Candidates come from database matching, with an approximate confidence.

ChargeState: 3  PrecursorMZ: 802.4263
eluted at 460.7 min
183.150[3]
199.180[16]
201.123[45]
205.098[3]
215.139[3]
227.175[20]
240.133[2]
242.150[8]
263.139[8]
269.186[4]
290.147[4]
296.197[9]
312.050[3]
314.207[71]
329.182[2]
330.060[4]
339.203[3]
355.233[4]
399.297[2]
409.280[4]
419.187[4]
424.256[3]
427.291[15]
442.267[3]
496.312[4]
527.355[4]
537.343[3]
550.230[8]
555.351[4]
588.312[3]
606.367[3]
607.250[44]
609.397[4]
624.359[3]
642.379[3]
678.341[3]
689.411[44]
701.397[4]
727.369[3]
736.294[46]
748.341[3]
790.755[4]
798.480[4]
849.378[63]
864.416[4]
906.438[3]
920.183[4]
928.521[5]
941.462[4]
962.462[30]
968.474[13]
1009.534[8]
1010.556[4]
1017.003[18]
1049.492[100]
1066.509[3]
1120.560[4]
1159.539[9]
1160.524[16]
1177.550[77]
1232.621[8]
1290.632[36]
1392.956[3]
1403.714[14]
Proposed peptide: KQEKC[+57.0215]KSILLQSLIEGMEDR
P(correct): 99%
PTMs: carbamidomethylation on C5; Calculated mass: 2404.2454 Da; Precursor mass error: +4.8 ppm; Intensity explained: 75%; Backbone bonds with an ion: 11 of 19; Protein's organism: Homo sapiens; Neutral mass: 2404.257 Da; Order not fixed by the main ion series: K1-I8, D19-R20
Matched peaks: {"internal IL-CO": 199.180, "internal SI": 201.123, "internal IL": 227.175, "b2-NH3+": 240.133, "internal LQ": 242.150, "y2+": 290.147, "internal SIL-H2O": 296.197, "internal SIL": 314.207, "internal LQS": 329.182, "internal LLQ": 355.233, "y3+": 419.187, "internal SILL": 427.291, "internal LLQS": 442.267, "y4+": 550.230, "y5+": 607.250, "y6+": 736.294, "y7+": 849.378, "b16++": 928.521, "y8+": 962.462, "y9+": 1049.492, "y10-H2O+": 1159.539, "y10-NH3+": 1160.524, "y10+": 1177.550, "y11+": 1290.632, "y12+": 1403.714}

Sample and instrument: Origin (species): Homo sapiens. Conditions of this sample: material: cell lysate tryptic digest; method: 1D RP UHPLC-MS/MS, 600 min gradient. How were the ions fragmented? By HCD.